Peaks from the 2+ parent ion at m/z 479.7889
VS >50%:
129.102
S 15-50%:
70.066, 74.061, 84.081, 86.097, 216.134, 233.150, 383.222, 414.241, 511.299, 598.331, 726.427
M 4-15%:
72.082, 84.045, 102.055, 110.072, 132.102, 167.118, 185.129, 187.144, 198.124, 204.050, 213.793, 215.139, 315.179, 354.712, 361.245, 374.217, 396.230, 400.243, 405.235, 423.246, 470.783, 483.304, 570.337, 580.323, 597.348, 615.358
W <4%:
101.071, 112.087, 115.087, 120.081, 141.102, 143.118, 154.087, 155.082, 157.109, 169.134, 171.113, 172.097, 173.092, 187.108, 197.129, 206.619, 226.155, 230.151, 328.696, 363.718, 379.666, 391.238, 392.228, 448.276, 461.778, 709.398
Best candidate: RSAPVSKTL
How sure: 99%
Modified residues: none
Elemental formula: C41H75N13O13
Mass error: +2.6 ppm
Protein: C2 domain-containing protein 2 (C2CD2, Q9Y426)
Species: Homo sapiens
Observed mass: 957.563 Da
Peak labels:
132.102 → y1
233.150 → y2
361.245 → y3
448.276 → y4
315.179 → b3
206.619 → b4^2
511.299 → b5
598.331 → b6
726.427 → b7
363.718 → b7^2
414.241 → b8^2
215.139 → y2-H2O
580.323 → b6-H2O
709.398 → b7-NH3
354.712 → b7-H2O^2
405.235 → b8-H2O^2
483.304 → a5
570.337 → a6
470.783 → parent-H2O^2
169.134 → int. PV-CO
187.108 → int. VS
197.129 → int. PV
198.124 → int. SK-H2O
216.134 → int. SK
230.151 → int. KT
70.066 → imm(P)
72.082 → imm(V)
74.061 → imm(T)
84.081 → imm(K-NH3)
86.097 → imm(L/I)
112.087 → imm(R-NH3)

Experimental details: Organism: Homo sapiens. Sample conditions: strain: HAP1; material: cultured cells; extract: HLA class I immunopeptides (W6/32 immunoprecipitation). Note that the peptides were measured with no protease digestion. Data were collected with HCD fragmentation on Q Exactive HF.